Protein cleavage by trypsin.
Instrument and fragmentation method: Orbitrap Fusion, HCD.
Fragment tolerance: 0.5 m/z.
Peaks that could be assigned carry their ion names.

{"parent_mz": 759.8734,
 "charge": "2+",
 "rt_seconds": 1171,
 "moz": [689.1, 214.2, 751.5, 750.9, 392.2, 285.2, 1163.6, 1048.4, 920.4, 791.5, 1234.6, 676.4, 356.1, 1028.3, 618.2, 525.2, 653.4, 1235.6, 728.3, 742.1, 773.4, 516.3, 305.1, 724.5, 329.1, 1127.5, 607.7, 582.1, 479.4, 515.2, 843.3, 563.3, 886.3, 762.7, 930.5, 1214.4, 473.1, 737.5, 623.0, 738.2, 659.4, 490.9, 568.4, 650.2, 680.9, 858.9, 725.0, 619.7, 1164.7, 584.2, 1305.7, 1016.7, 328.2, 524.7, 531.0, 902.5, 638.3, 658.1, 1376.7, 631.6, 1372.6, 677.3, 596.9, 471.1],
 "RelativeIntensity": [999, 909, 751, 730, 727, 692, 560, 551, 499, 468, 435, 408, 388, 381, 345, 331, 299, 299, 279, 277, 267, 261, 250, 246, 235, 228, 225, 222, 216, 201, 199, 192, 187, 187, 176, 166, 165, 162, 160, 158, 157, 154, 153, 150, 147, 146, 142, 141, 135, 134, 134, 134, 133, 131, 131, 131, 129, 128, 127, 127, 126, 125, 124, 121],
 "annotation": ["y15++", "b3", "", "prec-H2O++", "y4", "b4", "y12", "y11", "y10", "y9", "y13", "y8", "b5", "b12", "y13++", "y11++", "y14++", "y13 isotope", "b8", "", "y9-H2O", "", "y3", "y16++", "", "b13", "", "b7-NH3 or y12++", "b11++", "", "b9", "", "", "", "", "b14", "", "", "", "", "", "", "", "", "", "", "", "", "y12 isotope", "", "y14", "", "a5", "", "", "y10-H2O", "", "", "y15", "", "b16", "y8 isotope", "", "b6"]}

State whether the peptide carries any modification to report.
No, none to report.

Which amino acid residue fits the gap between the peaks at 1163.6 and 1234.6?
Here the gap is 71.0, a match for alanine (A) with its residue mass of 71.0.

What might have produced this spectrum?
1. AAAAADKEDGGAVSSAK (very high, 99%)

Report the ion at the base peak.
The identity of the m/z 689.1 peak is y15++: the last 15 residues (AAADKEDGGAVSSAK), charge 2+.

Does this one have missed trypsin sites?
n = 1; after K7.

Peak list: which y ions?
y3, y4, y8, y9, y10, y11, y12, y13, y14, y15 and y16.

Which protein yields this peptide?
Translocase of chloroplast 159, chloroplastic (TOC159, O81283), residues 33 to 49; the same sequence is also encoded elsewhere (other genes: 3).